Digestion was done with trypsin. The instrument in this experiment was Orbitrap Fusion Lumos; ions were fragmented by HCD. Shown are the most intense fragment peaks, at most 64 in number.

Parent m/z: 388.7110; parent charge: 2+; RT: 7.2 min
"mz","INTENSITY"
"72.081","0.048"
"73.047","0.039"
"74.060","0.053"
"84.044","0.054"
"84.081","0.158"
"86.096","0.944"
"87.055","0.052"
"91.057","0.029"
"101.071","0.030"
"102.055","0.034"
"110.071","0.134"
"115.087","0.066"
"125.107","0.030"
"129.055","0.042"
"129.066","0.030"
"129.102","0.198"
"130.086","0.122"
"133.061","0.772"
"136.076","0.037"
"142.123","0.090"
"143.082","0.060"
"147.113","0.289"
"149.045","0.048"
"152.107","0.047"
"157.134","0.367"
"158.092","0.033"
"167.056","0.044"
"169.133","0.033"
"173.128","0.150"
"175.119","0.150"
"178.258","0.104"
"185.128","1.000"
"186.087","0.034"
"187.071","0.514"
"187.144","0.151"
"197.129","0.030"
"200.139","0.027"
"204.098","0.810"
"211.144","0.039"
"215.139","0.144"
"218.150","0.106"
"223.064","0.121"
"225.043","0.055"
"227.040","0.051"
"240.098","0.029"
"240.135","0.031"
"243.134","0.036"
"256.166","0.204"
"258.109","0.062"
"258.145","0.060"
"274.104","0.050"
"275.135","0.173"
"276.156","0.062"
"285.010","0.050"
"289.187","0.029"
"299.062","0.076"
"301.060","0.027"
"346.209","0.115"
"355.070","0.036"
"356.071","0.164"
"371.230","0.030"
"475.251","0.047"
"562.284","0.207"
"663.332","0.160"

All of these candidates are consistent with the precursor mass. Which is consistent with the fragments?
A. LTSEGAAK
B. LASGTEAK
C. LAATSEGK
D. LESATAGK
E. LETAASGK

Answer: A (LTSEGAAK).

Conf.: 0.99
Fragment ions: 74.060 T immonium, 84.044 E-18 immonium, 84.081 K-17 immonium, 86.096 L/I immonium, 102.055 E immonium, 129.102 y(1)-18, 130.086 y(1)-17, 147.113 y(1), 187.144 a(2), 197.129 b(2)-18, 200.139 y(2)-18, 215.139 b(2), 218.150 y(2), 240.098 int. EGA-18, 258.109 int. EGA, 274.104 int. SEG, 289.187 y(3), 346.209 y(4), 475.251 y(5), 562.284 y(6), 663.332 y(7)